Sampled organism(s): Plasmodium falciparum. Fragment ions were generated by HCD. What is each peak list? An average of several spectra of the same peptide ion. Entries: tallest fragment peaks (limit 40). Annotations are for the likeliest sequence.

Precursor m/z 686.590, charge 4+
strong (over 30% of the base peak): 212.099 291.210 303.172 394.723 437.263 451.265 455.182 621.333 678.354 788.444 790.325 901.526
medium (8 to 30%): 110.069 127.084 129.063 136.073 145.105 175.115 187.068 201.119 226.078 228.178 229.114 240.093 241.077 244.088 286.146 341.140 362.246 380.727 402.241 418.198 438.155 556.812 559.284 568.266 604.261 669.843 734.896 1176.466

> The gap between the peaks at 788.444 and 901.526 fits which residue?
Observed difference: 113.082. Matching residue: leucine or isoleucine (L/I). Residue mass: 113.084.

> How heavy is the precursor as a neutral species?
In daltons, 2742.331, from (m/z − 1.00728) × 4.

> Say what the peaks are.
y1 +R: 175.115
y2 +Q: 303.172
y3 +D: 418.198
y5 +GE: 604.261
y7 +GE: 790.325
y10 +EEQ: 1176.466
b4: 788.444
b4^2: 394.723
b5 +I: 901.526
b5^2: 451.265
b7^2 +PN: 556.812
b8^2 +E: 621.333
b9^2 +N: 678.354
b10^2 +I: 734.896
y2-NH3: 286.146
b9-NH3^2: 669.843
internal-GE: 187.068
internal-VE-CO: 201.119
internal-PN: 212.099
internal-NE-H2O: 226.078
internal-VE: 229.114
internal-NE: 244.088
internal-PNE: 341.140
internal-PNEN: 455.182
internal-PNENI: 568.266
intact tag: 145.105

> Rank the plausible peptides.
(+144.10)-K(+144.10)QNEIPNENIVEEQGEGEDQR
Estimated confidence: very high, 99%

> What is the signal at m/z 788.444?
The peak at m/z 788.444 is b4: the first 4 residues (KQNE), charge 1+.